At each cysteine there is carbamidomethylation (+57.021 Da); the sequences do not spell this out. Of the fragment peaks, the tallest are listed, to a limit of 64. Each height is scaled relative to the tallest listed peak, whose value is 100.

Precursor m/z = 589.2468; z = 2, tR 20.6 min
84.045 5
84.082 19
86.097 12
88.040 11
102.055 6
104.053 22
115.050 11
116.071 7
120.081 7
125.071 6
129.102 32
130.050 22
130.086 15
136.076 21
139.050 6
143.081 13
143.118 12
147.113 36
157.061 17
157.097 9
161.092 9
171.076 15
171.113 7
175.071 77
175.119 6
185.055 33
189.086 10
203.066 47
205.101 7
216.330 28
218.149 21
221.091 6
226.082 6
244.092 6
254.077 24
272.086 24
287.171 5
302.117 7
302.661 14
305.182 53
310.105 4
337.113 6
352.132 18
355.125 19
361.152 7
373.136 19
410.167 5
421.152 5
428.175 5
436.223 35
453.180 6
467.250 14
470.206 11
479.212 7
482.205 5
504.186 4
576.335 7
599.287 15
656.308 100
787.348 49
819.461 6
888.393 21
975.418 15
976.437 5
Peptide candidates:
1) DSSTMGYMSAK: secure
Formula: C47H76N12O19S2
Precursor mass error: -0.1 ppm
Explained intensity: 67%
Protein: Heat shock protein 90 (EmuJ_000008700, A0A087VWA8)
Observed mass: 1176.479 Da
What each peak is: {"y(6)+": 656.308, "a(2)+": 175.071, "y(3)+": 305.182, "y(7)+": 787.348, "b(2)+": 203.066, "y(1)+": 147.113, "y(4)+": 436.223, "b(2)-H2O+": 185.055, "y(1)-H2O+": 129.102, "b(3)-H2O+": 272.086, "M immonium": 104.053, "Y immonium": 136.076, "y(8)+": 888.393, "y(2)+": 218.149, "K-NH3 immonium": 84.082, "b(4)-H2O+": 373.136, "int. MGY": 352.132, "y(5)+": 599.287, "int. ST-H2O": 171.076, "y(1)-NH3+": 130.086, "a(1)+": 88.040, "int. ST": 189.086, "int. ST-CO": 161.092, "y(9)-H2O++": 479.212, "int. TMGY": 453.180, "int. GY": 221.091, "y(3)-H2O+": 287.171}

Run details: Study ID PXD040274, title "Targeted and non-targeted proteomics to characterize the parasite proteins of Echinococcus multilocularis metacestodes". Species: Echinococcus multilocularis. Recorded for this sample: material: metacestode vesicle tissue; method: nanoLC C18, Q Exactive, data-dependent label-free. Cleaved with trypsin. Fragmentation = HCD.